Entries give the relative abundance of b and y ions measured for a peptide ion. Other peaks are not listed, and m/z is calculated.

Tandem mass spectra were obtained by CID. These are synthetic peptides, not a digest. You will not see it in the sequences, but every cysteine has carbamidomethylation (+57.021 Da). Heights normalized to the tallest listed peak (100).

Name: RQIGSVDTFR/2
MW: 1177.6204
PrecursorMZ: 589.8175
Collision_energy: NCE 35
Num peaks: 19
175.119 5 y1
285.167 1 b2
322.187 3 y2
378.704 6 b7^2
391.196 1 y7^2
398.251 2 b3
423.235 100 y3
429.227 1 b8^2
502.762 2 b9^2
538.262 1 y4
542.305 2 b5
637.330 1 y5
641.373 5 b6
756.400 98 b7
781.384 5 y7
857.448 8 b8
894.468 7 y8
1004.516 11 b9
1022.527 12 y9

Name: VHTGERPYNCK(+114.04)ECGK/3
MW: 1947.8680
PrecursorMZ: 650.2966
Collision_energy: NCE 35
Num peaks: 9
237.135 17 b2
338.182 2 b3
364.165 2 y3
635.271 6 y9^2
713.322 1 y10^2
728.841 1 b11^2
806.354 30 y12^2
856.878 100 y13^2
901.888 3 b14^2

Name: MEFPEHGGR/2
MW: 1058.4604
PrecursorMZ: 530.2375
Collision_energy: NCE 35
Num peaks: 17
213.614 2 y4^2
261.090 32 b2
289.162 4 y3
326.662 10 y6^2
400.196 100 y7^2
408.159 22 b3
426.221 10 y4
443.182 3 b8^2
464.717 7 y8^2
505.212 2 b4
555.263 5 y5
634.254 3 b5
652.316 76 y6
771.313 5 b6
799.385 31 y7
885.356 1 b8
928.427 4 y8

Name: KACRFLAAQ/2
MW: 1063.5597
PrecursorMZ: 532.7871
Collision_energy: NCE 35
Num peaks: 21
200.139 4 b2
218.114 15 y2
289.151 6 y3
332.173 2 b5^2
353.206 4 y6^2
360.170 2 b3
388.715 14 b6^2
402.235 6 y4
424.234 36 b7^2
433.221 4 y7^2
459.753 100 b8^2
468.740 26 y8^2
516.271 24 b4
549.303 4 y5
663.340 6 b5
705.404 8 y6
776.424 35 b6
847.461 34 b7
865.435 21 y7
918.498 83 b8
936.472 50 y8

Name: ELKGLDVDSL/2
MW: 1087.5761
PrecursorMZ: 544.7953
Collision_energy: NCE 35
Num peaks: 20
219.134 28 y2
243.134 11 b2
271.171 4 b5^2
334.161 47 y3
371.229 9 b3
378.219 4 b7^2
423.732 6 y8^2
428.250 9 b4
433.229 17 y4
435.732 8 b8^2
479.248 100 b9^2
480.274 38 y9^2
656.361 15 b6
661.340 8 y6
718.362 17 y7
755.430 28 b7
846.457 23 y8
870.457 32 b8
957.489 21 b9
959.541 4 y9

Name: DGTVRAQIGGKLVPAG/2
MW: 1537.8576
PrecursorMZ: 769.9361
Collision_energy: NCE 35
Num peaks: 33
244.129 26 y3
274.103 2 b3
343.198 7 y4
373.172 2 b4
421.230 7 b8^2
456.282 13 y5
470.285 4 y10^2
478.251 2 b10^2
505.803 1 y11^2
529.273 11 b5
542.299 13 b11^2
583.854 9 y12^2
584.377 9 y6
598.841 34 b12^2
600.310 10 b6
633.388 4 y13^2
641.398 5 y7
648.375 71 b13^2
683.912 10 y14^2
696.902 15 b14^2
698.420 14 y8
712.423 89 y15^2
728.369 31 b7
732.420 30 b15^2
811.504 3 y9
841.453 49 b8
898.474 13 b9
939.562 2 y10
955.496 18 b10
1010.599 3 y11
1083.591 16 b11
1196.675 10 b12
1295.743 100 b13

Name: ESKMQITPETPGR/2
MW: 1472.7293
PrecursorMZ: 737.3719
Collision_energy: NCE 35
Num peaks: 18
329.193 14 y3
345.177 2 b3
430.241 19 y4
458.234 12 b8^2
476.217 5 b4
559.283 5 y5
604.276 7 b5
629.335 26 y11^2
656.336 100 y6
672.851 36 y12^2
717.360 21 b6
757.384 81 y7
818.408 19 b7
870.468 36 y8
998.527 31 y9
1044.503 10 b9
1129.567 26 y10
1145.551 10 b10

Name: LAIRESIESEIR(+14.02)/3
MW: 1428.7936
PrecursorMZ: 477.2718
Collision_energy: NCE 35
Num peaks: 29
185.128 13 b2
189.135 13 y1
227.660 5 b4^2
259.650 3 y4^2
292.182 1 b5^2
298.213 1 b3
302.219 16 y2
324.172 10 y5^2
335.698 7 b6^2
380.714 4 y6^2
392.240 46 b7^2
424.230 3 y7^2
431.261 13 y3
454.314 8 b4
456.761 49 b8^2
488.751 1 y8^2
500.277 7 b9^2
518.293 49 y4
564.798 12 b10^2
566.801 9 y9^2
583.356 4 b5
621.340 4 b11^2
623.344 100 y10^2
647.336 52 y5
658.862 25 y11^2
670.388 18 b6
760.420 2 y6
783.472 60 b7
912.515 3 b8